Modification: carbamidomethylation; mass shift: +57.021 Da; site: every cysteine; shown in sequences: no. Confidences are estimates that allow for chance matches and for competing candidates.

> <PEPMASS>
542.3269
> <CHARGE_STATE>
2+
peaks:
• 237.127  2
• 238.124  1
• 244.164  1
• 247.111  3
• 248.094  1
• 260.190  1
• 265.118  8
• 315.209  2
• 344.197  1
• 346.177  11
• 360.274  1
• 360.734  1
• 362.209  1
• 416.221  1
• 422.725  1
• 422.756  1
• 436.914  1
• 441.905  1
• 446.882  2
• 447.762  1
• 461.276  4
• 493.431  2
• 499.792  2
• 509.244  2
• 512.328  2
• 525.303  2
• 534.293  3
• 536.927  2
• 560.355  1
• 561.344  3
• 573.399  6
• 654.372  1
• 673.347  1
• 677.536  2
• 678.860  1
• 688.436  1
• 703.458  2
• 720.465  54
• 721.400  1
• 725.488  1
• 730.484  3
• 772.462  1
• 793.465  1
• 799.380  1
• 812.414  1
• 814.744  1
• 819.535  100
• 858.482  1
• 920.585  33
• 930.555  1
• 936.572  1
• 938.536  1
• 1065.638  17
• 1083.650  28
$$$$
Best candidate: YTVFK(hib)VLK
Est. probability: 75%
Competing matches: YTVFKVLK(hib) 15%
Localization is not certain.
From protein: Ubiquitin carboxyl-terminal hydrolase 7 (Usp7, Q6A4J8); Species: Mus musculus; Observed mass: 1082.639 Da
Fragment matches (first sequence): 573.399 [y4], 720.465 [y5], 360.734 [y5(2+)], 819.535 [y6], 920.585 [y7], 265.118 [b2], 247.111 [b2-H2O], 346.177 [b3-H2O], 237.127 [a2], 1083.650 [parent], 362.209 [int. FK(hib)], 461.276 [int. VFK(hib)]

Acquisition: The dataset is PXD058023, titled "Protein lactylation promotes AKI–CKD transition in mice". The analysed material came from Mus musculus. Sample details: material: kidney. The proteins underwent trypsin digestion. The peptides were measured on timsTOF Pro. Processing: isotope clusters collapsed and converted to charge 1; other peaks left as measured.